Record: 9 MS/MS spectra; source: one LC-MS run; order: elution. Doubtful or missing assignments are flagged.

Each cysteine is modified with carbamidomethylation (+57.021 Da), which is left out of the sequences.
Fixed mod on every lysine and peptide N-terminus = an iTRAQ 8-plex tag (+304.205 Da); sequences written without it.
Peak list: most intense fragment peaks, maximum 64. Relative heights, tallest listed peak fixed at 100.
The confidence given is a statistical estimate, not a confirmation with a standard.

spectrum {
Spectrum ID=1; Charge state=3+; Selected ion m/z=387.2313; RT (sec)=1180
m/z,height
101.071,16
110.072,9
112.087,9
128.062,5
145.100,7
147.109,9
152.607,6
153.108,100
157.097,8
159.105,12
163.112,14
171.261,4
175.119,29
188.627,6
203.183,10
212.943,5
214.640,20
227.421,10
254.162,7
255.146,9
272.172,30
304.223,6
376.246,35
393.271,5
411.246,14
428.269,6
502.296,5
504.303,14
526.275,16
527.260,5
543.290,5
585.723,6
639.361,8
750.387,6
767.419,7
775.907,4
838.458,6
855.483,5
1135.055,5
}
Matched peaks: 175.119 -> y(1) +R, 272.172 -> y(2) +P, 428.269 -> y(3) +R, 214.640 -> y(3)++, 543.290 -> y(4) +D, 376.246 -> b(1) +A, 504.303 -> b(2) +Q, 255.146 -> y(2)-NH3, 411.246 -> y(3)-NH3, 526.275 -> y(4)-NH3, 639.361 -> y(5)-NH3, 767.419 -> y(6)-NH3, 101.071 -> imm Q, 112.087 -> imm R-NH3
Top candidate: AQIDRPR (good, 95%)

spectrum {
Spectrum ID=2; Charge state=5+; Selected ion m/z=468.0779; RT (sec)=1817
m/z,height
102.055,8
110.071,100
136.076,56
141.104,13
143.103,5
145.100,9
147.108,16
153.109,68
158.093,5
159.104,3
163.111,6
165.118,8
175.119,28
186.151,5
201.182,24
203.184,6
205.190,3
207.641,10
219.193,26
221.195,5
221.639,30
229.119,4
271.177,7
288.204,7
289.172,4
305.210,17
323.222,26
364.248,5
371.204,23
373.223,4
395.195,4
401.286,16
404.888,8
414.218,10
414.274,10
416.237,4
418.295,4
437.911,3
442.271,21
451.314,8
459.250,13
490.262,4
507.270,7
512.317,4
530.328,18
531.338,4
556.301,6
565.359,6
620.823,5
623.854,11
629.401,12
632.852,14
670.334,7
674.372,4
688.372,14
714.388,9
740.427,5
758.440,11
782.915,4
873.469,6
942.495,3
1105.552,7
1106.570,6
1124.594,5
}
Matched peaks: 451.314 -> y(1) +K, 565.359 -> y(2) +N, 442.271 -> b(1) +H, 221.639 -> b(1)++, 373.223 -> b(4)+++ +KNE, 623.854 -> b(5)++ +E, 416.237 -> b(5)+++, 688.372 -> b(6)++ +E, 459.250 -> b(6)+++, 414.274 -> a(1), 102.055 -> imm E, 110.071 -> imm H, 305.210 -> whole tag
Top candidate: HKNEEEVLAINK (tentative, 45%)

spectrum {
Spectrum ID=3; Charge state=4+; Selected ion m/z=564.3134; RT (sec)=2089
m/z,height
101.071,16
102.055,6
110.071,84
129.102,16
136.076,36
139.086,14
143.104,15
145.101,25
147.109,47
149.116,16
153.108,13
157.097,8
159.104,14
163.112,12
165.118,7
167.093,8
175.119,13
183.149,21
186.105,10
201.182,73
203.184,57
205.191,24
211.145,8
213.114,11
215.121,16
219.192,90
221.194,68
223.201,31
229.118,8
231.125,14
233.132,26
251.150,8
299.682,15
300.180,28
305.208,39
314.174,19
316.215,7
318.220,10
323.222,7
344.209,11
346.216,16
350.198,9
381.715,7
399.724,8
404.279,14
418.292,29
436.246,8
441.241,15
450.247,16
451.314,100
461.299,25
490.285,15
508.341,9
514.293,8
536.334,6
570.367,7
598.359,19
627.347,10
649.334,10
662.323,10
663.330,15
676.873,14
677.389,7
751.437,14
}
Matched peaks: none made
Top candidate: no reliable match

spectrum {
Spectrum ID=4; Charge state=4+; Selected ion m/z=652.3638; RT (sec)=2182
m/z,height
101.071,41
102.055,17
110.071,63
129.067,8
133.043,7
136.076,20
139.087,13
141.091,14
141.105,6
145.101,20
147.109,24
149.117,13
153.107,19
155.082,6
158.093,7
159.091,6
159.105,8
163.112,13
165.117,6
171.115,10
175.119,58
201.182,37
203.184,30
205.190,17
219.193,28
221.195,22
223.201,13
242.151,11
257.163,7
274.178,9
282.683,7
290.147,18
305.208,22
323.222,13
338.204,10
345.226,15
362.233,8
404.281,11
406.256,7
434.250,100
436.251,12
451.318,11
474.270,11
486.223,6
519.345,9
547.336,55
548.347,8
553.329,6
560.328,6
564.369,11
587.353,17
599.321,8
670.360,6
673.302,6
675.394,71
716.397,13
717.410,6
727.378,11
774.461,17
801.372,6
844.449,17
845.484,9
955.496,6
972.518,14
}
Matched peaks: 175.119 -> y(1) +R, 345.226 -> y(3) +AV, 474.270 -> y(4) +E, 587.353 -> y(5) +L, 716.397 -> y(6) +E, 844.449 -> y(7) +Q, 972.518 -> y(8) +Q, 434.250 -> b(1) +E, 547.336 -> b(2) +L, 675.394 -> b(3) +Q, 774.461 -> b(4) +V, 158.093 -> y(1)-NH3, 257.163 -> y(2)-NH3, 955.496 -> y(8)-NH3, 406.256 -> a(1), 519.345 -> a(2), 101.071 -> imm Q, 102.055 -> imm E
Top candidate: ELQVANENKQQELEAVR (firm, 99%)

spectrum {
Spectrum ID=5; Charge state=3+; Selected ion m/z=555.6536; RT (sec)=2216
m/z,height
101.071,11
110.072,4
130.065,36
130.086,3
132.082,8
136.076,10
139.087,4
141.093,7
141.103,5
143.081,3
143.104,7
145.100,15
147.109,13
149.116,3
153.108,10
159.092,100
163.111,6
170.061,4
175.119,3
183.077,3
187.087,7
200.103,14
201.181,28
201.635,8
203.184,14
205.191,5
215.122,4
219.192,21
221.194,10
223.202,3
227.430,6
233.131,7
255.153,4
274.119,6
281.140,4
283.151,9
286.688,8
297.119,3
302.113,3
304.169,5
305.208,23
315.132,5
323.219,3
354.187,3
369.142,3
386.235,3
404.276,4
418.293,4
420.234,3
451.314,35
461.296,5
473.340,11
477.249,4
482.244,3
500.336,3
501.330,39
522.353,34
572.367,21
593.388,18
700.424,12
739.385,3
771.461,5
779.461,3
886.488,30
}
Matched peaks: 451.314 -> y(1) +K, 522.353 -> y(2) +A, 593.388 -> y(3) +A, 404.276 -> b(1) +V, 501.330 -> b(2) +P, 886.488 -> b(5) +QEQ, 473.340 -> a(2), 101.071 -> imm Q, 305.208 -> whole tag
Top candidate: VPQEQADAAK (fair, 65%)

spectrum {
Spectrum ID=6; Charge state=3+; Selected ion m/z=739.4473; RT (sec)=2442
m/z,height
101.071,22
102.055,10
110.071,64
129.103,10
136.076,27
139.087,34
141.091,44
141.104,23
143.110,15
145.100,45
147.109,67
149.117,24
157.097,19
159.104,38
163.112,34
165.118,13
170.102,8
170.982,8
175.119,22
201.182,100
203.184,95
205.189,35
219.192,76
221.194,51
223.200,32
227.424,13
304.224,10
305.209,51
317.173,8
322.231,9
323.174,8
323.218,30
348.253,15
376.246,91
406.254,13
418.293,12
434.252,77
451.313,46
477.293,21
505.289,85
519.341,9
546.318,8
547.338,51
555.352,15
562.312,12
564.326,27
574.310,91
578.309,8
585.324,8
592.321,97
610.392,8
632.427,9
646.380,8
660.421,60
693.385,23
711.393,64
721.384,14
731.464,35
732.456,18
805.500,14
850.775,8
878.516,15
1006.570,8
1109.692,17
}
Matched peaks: 451.313 -> y(1) +K, 1109.692 -> y(4) +PEK, 555.352 -> y(4)++, 434.252 -> b(1) +E, 547.338 -> b(2) +L, 660.421 -> b(3) +L, 731.464 -> b(4) +A, 878.516 -> b(5) +F, 1006.570 -> b(6) +Q, 406.254 -> a(1), 519.341 -> a(2), 632.427 -> a(3), 101.071 -> imm Q, 102.055 -> imm E, 305.209 -> whole tag
Top candidate: ELLAFQTPEKK (good, 90%)

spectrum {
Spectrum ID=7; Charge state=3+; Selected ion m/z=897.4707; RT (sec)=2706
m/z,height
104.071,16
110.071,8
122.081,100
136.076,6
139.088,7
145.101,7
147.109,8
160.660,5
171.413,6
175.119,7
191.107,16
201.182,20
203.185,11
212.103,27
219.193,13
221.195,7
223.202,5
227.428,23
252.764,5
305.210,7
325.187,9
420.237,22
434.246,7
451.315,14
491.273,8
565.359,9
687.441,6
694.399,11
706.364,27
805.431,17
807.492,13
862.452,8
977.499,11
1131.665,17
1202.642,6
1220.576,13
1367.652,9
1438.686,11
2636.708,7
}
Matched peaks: none made
Top candidate: none found

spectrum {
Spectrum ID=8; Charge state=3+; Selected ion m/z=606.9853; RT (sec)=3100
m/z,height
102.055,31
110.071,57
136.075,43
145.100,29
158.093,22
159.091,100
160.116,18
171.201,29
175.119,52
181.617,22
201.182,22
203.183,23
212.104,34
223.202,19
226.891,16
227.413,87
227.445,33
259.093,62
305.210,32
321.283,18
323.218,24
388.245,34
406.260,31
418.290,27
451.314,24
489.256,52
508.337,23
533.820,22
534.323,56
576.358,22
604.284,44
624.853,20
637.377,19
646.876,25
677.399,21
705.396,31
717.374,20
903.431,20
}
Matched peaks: 175.119 -> y(1) +R, 489.256 -> y(3) +WQ, 604.284 -> y(4) +D, 717.374 -> y(5) +L, 903.431 -> y(6) +W, 406.260 -> b(1) +T, 576.358 -> b(3) +LG, 705.396 -> b(4) +E, 158.093 -> y(1)-NH3, 102.055 -> imm E, 159.091 -> imm W, 305.210 -> whole tag
Top candidate: TLGEPNWLDWQR (firm, 98%)

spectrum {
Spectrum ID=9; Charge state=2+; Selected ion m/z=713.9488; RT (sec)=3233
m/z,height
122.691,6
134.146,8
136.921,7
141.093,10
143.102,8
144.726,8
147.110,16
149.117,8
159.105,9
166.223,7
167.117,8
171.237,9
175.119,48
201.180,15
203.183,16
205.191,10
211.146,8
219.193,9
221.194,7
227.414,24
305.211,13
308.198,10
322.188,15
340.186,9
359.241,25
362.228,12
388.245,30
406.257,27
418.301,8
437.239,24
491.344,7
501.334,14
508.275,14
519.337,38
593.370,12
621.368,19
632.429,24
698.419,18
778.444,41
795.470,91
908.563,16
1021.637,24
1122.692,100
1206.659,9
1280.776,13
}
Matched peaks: 175.119 -> y(1) +R, 359.241 -> y(3) +AL, 698.419 -> y(6) +PLE, 795.470 -> y(7) +P, 908.563 -> y(8) +L, 1021.637 -> y(9) +L, 406.257 -> b(1) +T, 519.337 -> b(2) +L, 632.429 -> b(3) +L, 778.444 -> y(7)-NH3, 501.334 -> b(2)-H2O, 491.344 -> a(2), 308.198 -> internal LPP, 340.186 -> internal PLE, 437.239 -> internal PPLE, 508.275 -> internal PPLEA, 305.211 -> whole tag
Top candidate: TLLPPLEALR (good, 95%)

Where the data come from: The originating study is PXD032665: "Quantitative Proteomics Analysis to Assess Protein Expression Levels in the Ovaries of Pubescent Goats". The biological material was derived from Capra hircus. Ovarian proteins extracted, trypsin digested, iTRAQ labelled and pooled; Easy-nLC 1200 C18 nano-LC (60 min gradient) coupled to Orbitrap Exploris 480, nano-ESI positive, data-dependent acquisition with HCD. Recorded for this sample: strain: Anhui white goat; material: ovary; itraq mix: prepubertal and pubertal ovaries. Digestion: trypsin.